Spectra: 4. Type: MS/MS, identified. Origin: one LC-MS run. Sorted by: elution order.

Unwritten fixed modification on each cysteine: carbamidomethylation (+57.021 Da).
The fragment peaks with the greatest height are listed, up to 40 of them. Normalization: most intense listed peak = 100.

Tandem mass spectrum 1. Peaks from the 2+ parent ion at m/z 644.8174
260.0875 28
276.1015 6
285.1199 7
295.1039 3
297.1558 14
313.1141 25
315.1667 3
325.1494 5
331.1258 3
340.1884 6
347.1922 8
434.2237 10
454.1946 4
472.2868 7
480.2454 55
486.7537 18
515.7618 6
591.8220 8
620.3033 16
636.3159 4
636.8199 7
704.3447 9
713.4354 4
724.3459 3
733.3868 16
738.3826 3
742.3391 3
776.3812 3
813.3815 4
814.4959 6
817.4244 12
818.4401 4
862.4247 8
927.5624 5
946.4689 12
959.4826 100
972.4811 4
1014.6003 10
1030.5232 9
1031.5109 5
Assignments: 325.15 = b4-H2O, 347.19 = y3, 454.19 = b5-H2O, 636.32 = precursor-NH3^2, 704.34 = y6, 817.42 = y7, 946.47 = y8
Call: EGGVEIEEVAEK
Estimated probability: 90%
Error: +0.6 ppm
Organism: Myxococcus xanthus
Measured neutral mass: 1287.620 Da
Residues the ladder does not order: E1-V4, E7-V9, A10-K12

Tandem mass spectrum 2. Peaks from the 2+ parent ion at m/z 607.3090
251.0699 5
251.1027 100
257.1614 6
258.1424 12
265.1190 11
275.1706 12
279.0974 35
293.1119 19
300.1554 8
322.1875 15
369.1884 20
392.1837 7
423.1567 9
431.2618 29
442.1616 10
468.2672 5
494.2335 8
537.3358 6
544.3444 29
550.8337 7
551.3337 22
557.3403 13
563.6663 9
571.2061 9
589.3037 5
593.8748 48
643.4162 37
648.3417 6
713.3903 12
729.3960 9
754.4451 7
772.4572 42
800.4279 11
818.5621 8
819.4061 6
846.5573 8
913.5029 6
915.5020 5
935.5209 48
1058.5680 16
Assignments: 251.10 = a2, 257.16 = y2-H2O, 258.14 = y2-NH3, 265.12 = int YE-CO, 275.17 = y2, 279.10 = b2, 293.11 = int YE, 392.18 = int YEV, 431.26 = y4, 442.16 = b3, 468.27 = y8^2, 544.34 = y5, 571.21 = b4, 643.42 = y6, 754.45 = y7-H2O, 772.46 = y7, 935.52 = y8
Call: DYYEVLGVQK
Estimated probability: 99%
Error: +0.7 ppm
Organism: Myxococcus xanthus
Measured neutral mass: 1212.603 Da
Residues the ladder does not order: D1-Y2, G7-V8, Q9-K10

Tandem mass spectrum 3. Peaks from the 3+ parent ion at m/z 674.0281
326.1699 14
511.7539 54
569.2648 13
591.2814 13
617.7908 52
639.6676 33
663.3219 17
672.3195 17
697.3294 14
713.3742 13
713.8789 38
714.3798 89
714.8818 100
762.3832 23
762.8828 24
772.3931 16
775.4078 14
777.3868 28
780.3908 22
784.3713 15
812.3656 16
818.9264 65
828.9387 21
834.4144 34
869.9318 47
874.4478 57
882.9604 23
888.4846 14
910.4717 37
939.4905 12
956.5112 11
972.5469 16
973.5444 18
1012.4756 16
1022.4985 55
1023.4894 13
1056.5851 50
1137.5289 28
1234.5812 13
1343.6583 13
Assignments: 762.38 = y14^2, 762.88 = y14^2 13C, 775.41 = y7, 818.93 = y15^2, 874.45 = y16-NH3^2, 882.96 = y16^2, 888.48 = y8, 939.49 = y17^2, 1056.59 = y10
Call: AAIQLNDTHPAIGVAELMR
Estimated probability: 90%
Error: +2.6 ppm
Measured neutral mass: 2019.062 Da
Residues the ladder does not order: N6-H9, P10-A11, G13-R19
Probably mixed in: IPDPIDYVEMR [z=2] - 326.17 = b3, 697.33 = y5, 1022.50 = y8, 1137.53 = y9, 1234.58 = y10

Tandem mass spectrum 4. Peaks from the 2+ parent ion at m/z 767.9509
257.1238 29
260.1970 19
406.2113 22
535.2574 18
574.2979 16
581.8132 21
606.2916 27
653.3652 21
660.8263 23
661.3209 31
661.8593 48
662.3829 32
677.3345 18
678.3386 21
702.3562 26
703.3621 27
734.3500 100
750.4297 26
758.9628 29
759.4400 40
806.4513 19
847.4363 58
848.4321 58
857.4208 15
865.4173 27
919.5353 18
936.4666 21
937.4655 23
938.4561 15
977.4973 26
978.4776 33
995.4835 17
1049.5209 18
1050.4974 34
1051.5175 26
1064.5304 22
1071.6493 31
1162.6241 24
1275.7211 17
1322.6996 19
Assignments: 260.20 = y2, 581.81 = b10^2, 653.37 = y11-NH3^2, 759.44 = precursor-NH3^2, 806.45 = b7, 919.54 = b8, 1071.65 = y9, 1162.62 = b10, 1275.72 = b11
Call: VINHTQLINELLK
Estimated probability: 90%
Error: -0.4 ppm
Measured neutral mass: 1533.887 Da
Residues the ladder does not order: V1-H4, T5-L7, N9-E10, L12-K13
Probably mixed in: LAGGFQQYAQGQAMLGAAEGMAK [z=3] - 406.21 = y4, 535.26 = y5, 574.30 = b6, 606.29 = y6, 702.36 = b7, 734.35 = y8, 847.44 = y9, 865.42 = b8, 978.48 = y10

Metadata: Species: Myxococcus xanthus. The proteins were cleaved with trypsin. The peptide ions were fragmented by HCD; the mass spectrometer was Orbitrap Exploris 480.